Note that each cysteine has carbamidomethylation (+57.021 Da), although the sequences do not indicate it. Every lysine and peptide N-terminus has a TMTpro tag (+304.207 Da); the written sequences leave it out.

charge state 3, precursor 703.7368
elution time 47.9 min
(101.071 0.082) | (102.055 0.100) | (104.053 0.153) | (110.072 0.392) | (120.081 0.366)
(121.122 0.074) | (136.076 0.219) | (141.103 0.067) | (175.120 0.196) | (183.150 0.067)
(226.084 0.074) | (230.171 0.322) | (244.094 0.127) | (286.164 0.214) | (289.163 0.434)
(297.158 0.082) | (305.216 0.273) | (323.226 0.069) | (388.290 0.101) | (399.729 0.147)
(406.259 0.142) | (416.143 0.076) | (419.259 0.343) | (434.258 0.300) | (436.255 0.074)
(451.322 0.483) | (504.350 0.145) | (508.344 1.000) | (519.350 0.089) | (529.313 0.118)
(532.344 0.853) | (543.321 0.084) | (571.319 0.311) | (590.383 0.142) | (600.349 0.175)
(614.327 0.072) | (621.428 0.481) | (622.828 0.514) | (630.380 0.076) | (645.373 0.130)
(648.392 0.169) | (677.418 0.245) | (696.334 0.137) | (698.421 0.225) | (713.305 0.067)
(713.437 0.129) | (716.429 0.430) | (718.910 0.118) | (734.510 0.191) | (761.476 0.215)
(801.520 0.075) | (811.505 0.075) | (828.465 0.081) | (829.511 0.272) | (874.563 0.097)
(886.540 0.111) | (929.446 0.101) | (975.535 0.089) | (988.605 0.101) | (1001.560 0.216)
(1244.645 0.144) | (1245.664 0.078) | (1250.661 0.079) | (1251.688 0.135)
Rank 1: NLPSLGDNEMLIGK
ID confidence: 99%
Chemical formula: C80[13C]14H159N19[15N]4O28S
Theoretical neutral mass: 2108.1797 Da
Error: +4.2 ppm
Share of listed intensity explained: 46%
Bonds covered: 11 of 13
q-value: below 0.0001
Protein's organism: Mus musculus
Measured neutral mass: 2108.189 Da
Stretches of unproven order: P3-S4, N8-E9
Peak identities: y1 = 451.322, y2 = 508.344, y3 = 621.428, y4 = 734.510, b1 = 419.259, b2 = 532.344, b4 = 716.429, b5 = 829.511, b6 = 886.540, b7 = 1001.560, b9 = 1244.645, b4-H2O = 698.421, b5-H2O = 811.505, a2 = 504.350, a5 = 801.520, int NE-H2O = 226.084, int NE = 244.094, int GDNE = 416.143, immonium E = 102.055, immonium M = 104.053, tag ion = 305.216
Probably mixed in: EITIINPAQFPEK, charge 3, m/z 703.41; its peaks: b3 = 648.392, y3 = 677.418, b4 = 761.476, b5 = 874.563, b6 = 988.605

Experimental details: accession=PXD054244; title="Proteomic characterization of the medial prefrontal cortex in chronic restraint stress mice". Sample from Mus musculus. Sample details: material: medial prefrontal cortex. Peptides were produced with trypsin as the protease. MS instrument: Orbitrap Fusion Lumos.